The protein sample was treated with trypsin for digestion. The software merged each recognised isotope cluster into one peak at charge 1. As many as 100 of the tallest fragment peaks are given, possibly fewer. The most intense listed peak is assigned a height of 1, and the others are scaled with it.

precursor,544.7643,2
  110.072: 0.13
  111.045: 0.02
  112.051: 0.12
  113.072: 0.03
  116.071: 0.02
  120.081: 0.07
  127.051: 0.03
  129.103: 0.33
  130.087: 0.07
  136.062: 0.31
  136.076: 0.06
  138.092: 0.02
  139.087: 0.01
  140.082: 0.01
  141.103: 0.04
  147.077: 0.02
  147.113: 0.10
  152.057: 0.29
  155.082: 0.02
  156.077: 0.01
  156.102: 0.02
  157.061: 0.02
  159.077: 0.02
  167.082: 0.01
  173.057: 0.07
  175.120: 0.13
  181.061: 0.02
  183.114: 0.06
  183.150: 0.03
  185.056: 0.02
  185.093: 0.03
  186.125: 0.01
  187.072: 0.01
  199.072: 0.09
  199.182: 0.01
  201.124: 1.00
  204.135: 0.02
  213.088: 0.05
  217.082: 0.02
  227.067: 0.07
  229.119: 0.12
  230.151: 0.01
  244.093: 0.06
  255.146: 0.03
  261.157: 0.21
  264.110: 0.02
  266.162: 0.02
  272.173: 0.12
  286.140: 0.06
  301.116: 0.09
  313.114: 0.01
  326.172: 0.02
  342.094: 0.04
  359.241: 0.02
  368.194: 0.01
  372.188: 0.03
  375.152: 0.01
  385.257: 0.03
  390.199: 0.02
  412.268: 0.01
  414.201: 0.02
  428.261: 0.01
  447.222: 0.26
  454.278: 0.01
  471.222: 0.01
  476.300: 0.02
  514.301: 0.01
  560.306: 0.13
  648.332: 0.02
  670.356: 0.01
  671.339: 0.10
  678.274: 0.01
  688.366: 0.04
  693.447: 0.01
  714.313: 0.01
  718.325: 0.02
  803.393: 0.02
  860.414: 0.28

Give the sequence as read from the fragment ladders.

For precursor m/z 544.7643 and charge 2+: neutral mass 1087.514 Da.

For the y series, read from the C-terminus and start from water plus a proton (19.018):
y1 147.113: +128.095 = K
y2 204.135: +57.022 = G
y3 261.157: +57.022 = G
y4 390.199: +129.042 = E
y5 447.222: +57.023 = G
y6 560.306: +113.084 = L/I
y7 688.366: +128.060 = Q
y8 803.393: +115.027 = D
y9 860.414: +57.021 = G
From the final y ion to the whole peptide (MH+): 228.11 = a gap that may be D + L/I, or E + V, or M + P (this step gives no order)

The b ions, taken from the N-terminus, build up from a proton (1.007):
b2 229.119: +228.112 = a gap that may be D + L/I, or E + V, or M + P (this step gives no order)
b3 286.140: +57.021 = G

Sequence with mass gaps: (228.112 Da)GDQLGEGGK. Any L could be I.

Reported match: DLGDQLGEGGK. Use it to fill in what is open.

Gap 228.112 -> DL (228.111)
Total: 1087.515 Da calculated, 1087.514 Da from the precursor.

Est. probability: 0.99
Annotation: 129.103 [y1-H2O], 130.087 [y1-NH3], 147.113 [y1], 159.077 [internal GE-CO], 173.057 [internal GD], 186.125 [y2-H2O], 187.072 [internal GE], 201.124 [a2], 204.135 [y2], 229.119 [b2], 244.093 [internal DQ], 261.157 [y3], 286.140 [b3], 301.116 [internal GDQ], 372.188 [y4-H2O], 390.199 [y4], 414.201 [internal LGDQ], 447.222 [y5], 560.306 [y6], 670.356 [y7-H2O], 671.339 [y7-NH3], 688.366 [y7], 803.393 [y8], 860.414 [y9]